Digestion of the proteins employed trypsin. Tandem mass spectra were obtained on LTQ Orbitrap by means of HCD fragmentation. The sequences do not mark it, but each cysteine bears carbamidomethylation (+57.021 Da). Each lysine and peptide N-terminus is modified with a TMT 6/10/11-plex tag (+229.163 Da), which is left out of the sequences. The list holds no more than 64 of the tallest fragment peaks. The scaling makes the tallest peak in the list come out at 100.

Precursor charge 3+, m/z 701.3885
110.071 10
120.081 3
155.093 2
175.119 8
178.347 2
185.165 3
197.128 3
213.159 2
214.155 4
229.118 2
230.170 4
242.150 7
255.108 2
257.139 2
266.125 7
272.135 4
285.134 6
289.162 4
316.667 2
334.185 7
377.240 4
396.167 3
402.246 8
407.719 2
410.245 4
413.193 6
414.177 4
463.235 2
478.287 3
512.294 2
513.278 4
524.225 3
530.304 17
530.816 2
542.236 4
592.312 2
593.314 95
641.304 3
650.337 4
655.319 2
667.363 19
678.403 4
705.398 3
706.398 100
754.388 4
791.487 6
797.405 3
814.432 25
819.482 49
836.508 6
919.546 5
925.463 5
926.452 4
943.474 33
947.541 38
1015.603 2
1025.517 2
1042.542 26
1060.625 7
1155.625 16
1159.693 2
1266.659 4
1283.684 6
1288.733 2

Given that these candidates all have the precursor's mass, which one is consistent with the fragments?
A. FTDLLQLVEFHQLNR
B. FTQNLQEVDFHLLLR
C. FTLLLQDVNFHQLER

A
Matched b and y ions by option: 21 for A, 3 for B and 7 for C.

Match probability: 99%
Labelled peaks:
110.071	imm(H)
120.081	imm(F)
175.119	y1
185.165	int(LV-CO)
213.159	int(LV)
214.155	int(LQ-CO)
229.118	int(DL)
230.170	cleaved tag
242.150	int(LQ)
257.139	y4-NH3++
266.125	int(HQ)
272.135	y2-NH3
285.134	int(FH)
289.162	y2
334.185	y5++
377.240	b1
396.167	int(EFH-H2O)
402.246	y3
407.719	y6++
413.193	int(FHQ)
414.177	int(EFH)
463.235	y7-H2O++
478.287	b2
512.294	y4-H2O
513.278	y4-NH3
530.304	y4
542.236	int(EFHQ)
593.314	b3
650.337	y5-NH3
667.363	y5
678.403	a4
706.398	b4
791.487	a5
797.405	y6-NH3
814.432	y6
819.482	b5
919.546	a6
925.463	y7-H2O
926.452	y7-NH3
943.474	y7
947.541	b6
1025.517	y8-NH3
1042.542	y8
1060.625	b7
1155.625	y9
1159.693	b8
1266.659	y10-NH3
1283.684	y10
1288.733	b9